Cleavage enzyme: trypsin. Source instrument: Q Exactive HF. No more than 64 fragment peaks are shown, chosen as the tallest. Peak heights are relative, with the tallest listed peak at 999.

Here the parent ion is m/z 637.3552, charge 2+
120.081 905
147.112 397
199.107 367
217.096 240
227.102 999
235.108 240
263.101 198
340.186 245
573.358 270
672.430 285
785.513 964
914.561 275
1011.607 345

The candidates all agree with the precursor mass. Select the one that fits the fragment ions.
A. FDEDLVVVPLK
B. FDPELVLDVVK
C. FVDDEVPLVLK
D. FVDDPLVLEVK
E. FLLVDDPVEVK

B, sequence FDPELVLDVVK.

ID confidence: very high, 99%
Explained peaks: 120.081 = F immonium | 147.112 = y1 | 199.107 = PE-28 internal | 227.102 = PE internal | 235.108 = a2 | 263.101 = b2 | 340.186 = PEL internal | 573.358 = y5 | 672.430 = y6 | 785.513 = y7 | 914.561 = y8 | 1011.607 = y9